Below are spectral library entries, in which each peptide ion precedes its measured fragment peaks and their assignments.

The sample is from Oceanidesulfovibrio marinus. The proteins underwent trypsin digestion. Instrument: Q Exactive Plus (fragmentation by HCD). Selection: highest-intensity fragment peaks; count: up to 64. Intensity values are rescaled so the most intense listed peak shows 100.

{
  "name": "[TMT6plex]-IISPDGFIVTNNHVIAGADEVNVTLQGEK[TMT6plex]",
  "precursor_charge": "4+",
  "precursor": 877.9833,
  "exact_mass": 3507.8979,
  "mz_values": [1253.66, 1224.64, 1196.64, 1160.64, 1147.10, 1117.63, 1116.61, 1082.58, 1072.62, 1046.04, 1025.07, 1003.52, 990.57, 989.55, 961.04, 959.54, 925.52, 904.53, 903.15, 869.48, 869.13, 868.98, 819.44, 812.47, 803.48, 788.49, 755.45, 718.40, 690.40, 673.37, 672.39, 612.82, 580.82, 562.34, 543.37, 536.81, 522.27, 505.32, 502.27, 480.27, 456.34, 387.20, 376.27, 345.70, 344.14, 343.25, 336.70, 315.13, 297.16, 248.18, 245.08, 244.09, 236.07, 230.17, 215.14, 214.12, 201.12, 187.14, 186.12, 175.12, 136.08, 120.08, 110.07, 102.06],
  "intensity_values": [9, 10, 14, 9, 36, 8, 5, 18, 7, 6, 12, 12, 6, 7, 21, 12, 39, 34, 6, 31, 6, 25, 12, 6, 23, 9, 8, 6, 56, 16, 8, 28, 11, 100, 6, 8, 6, 21, 9, 6, 6, 5, 37, 6, 6, 7, 8, 8, 18, 7, 14, 5, 6, 13, 6, 17, 5, 10, 7, 8, 9, 13, 5, 8],
  "label": ["b22(2+)", "", "b21(2+)", "", "b20(2+)", "y8", "", "b19(2+)", "b8", "", "b18(2+)", "", "", "b17(2+)", "b16(2+)", "b7", "b15(2+)", "y6", "", "b14(2+) isotope", "", "b14(2+)", "b13(2+)", "b6", "y5", "", "b5", "", "y4", "", "y4-H2O", "", "", "y3", "b3", "", "", "y2", "", "", "b2", "", "y1", "y4(2+)", "int(DEV)", "b1", "y4-H2O(2+)", "int(QGE)", "", "", "int(DE)", "int(GAD)", "", "tag ion", "int(TL)", "int(VN)", "int(IS)", "int(TL-CO)", "int(VN-CO)", "", "", "immonium F", "immonium H", "immonium E"]
}
Conf.: 0.99

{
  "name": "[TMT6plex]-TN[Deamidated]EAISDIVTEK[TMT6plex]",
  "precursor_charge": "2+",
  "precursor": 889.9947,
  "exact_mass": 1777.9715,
  "mz_values": [1621.85, 1620.85, 1549.81, 1448.77, 1403.70, 1333.74, 1274.67, 1204.70, 1173.62, 1133.66, 1130.59, 1109.57, 1074.55, 1020.58, 980.52, 961.47, 933.54, 880.99, 880.49, 872.50, 867.98, 861.47, 857.46, 846.44, 821.49, 818.52, 801.45, 777.34, 759.41, 731.41, 705.43, 672.41, 651.40, 646.32, 611.35, 606.36, 575.29, 559.33, 558.33, 547.29, 505.32, 460.26, 459.26, 447.31, 446.24, 401.17, 376.27, 375.27, 331.22, 303.22, 302.10, 284.09, 248.18, 230.17, 229.17, 222.63, 222.62, 222.50, 222.49, 220.23, 176.16, 175.16, 175.12, 173.15],
  "intensity_values": [40, 19, 10, 8, 15, 24, 7, 15, 20, 16, 5, 6, 23, 40, 6, 62, 12, 51, 7, 8, 21, 5, 40, 14, 8, 50, 7, 9, 43, 6, 24, 8, 7, 40, 6, 50, 31, 7, 6, 6, 23, 12, 5, 6, 76, 7, 97, 6, 24, 8, 6, 8, 11, 100, 9, 9, 12, 10, 13, 6, 12, 8, 7, 8],
  "label": ["", "", "", "y11", "b11", "y10", "b10", "y9", "b9", "y8", "", "", "b8", "y7", "", "b7", "y6", "precursor-H2O(2+)", "", "", "", "", "", "b6", "", "y5", "", "", "b5", "a5", "y4", "", "", "b4", "", "y3", "b3", "", "y8-H2O(2+)", "a3", "y2", "", "", "", "b2", "", "y1", "", "b1", "a1", "", "", "", "tag ion", "", "", "", "", "", "", "", "", "", ""]
}
Conf.: 0.99

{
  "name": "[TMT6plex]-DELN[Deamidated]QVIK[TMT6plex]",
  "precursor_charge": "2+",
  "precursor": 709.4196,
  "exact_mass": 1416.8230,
  "mz_values": [1263.72, 1260.71, 1259.69, 1073.64, 1042.57, 944.60, 929.48, 919.45, 862.91, 831.51, 830.41, 811.44, 800.39, 785.44, 735.39, 719.39, 716.49, 702.35, 700.91, 700.41, 699.46, 698.48, 687.94, 677.89, 677.40, 671.39, 656.37, 634.33, 617.38, 616.38, 612.87, 608.81, 605.33, 604.36, 588.43, 587.32, 584.36, 542.35, 502.77, 491.30, 489.36, 474.24, 446.25, 431.29, 430.28, 429.27, 376.27, 368.20, 345.20, 317.20, 315.26, 291.13, 273.21, 263.14, 248.18, 230.17, 177.35, 176.16, 175.12, 136.08, 120.08, 116.07, 112.11, 110.07],
  "intensity_values": [10, 14, 9, 4, 8, 6, 10, 7, 13, 22, 11, 6, 5, 6, 4, 7, 73, 100, 14, 13, 10, 6, 14, 5, 6, 5, 7, 14, 7, 4, 6, 5, 9, 4, 11, 21, 7, 4, 11, 6, 20, 29, 5, 10, 10, 5, 59, 10, 19, 6, 18, 11, 4, 17, 9, 63, 5, 5, 22, 5, 9, 14, 11, 6],
  "label": ["", "", "", "y7", "b7", "y6", "b6", "", "", "y5", "b5", "", "", "", "", "", "y4", "b4", "precursor-H2O(2+) isotope", "precursor-H2O(2+)", "y4-NH3", "y4-H2O", "", "", "", "", "", "", "", "", "", "", "", "", "y3", "b3", "", "", "", "", "y2", "b2", "a2", "", "", "", "y1", "", "b1", "a1", "", "", "", "", "", "tag ion", "", "", "", "", "", "", "", ""]
}
Conf.: 0.99

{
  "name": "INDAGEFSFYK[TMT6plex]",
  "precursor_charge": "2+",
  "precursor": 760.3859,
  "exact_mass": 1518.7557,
  "mz_values": [1177.61, 1106.57, 1049.56, 986.48, 958.48, 920.51, 855.44, 827.44, 784.40, 773.44, 687.35, 686.41, 680.44, 659.35, 652.35, 616.31, 545.28, 539.34, 488.26, 417.03, 409.18, 392.70, 376.28, 373.13, 361.03, 359.21, 359.14, 359.03, 358.13, 357.07, 355.07, 344.18, 343.16, 329.12, 313.12, 301.11, 301.06, 299.06, 297.16, 265.12, 262.09, 258.11, 248.18, 246.09, 244.09, 239.09, 230.17, 230.08, 228.13, 213.09, 212.10, 205.06, 187.07, 182.08, 175.12, 169.10, 167.06, 165.05, 149.04, 141.10, 136.08, 120.08, 110.07, 104.05],
  "intensity_values": [5, 19, 5, 31, 7, 34, 66, 9, 7, 46, 100, 25, 6, 7, 6, 36, 7, 39, 7, 6, 6, 10, 45, 6, 8, 7, 10, 11, 6, 5, 5, 7, 27, 8, 6, 12, 12, 23, 5, 6, 8, 5, 9, 8, 6, 6, 22, 13, 14, 5, 11, 6, 10, 23, 8, 14, 8, 14, 5, 7, 28, 8, 6, 51],
  "label": ["y8", "y7", "", "", "", "y5", "", "", "", "y4", "", "y3", "", "", "", "", "y7-NH3(2+)", "y2", "", "", "", "", "y1", "int(DAGE)", "", "", "", "", "int(NDAG)", "", "", "", "b3", "", "", "int(NDA)", "", "", "", "", "", "int(AGE)", "", "", "int(DAG)", "", "tag ion", "", "b2", "", "", "", "", "", "", "", "", "", "", "", "immonium Y", "immonium F", "", ""]
}
Conf.: 0.99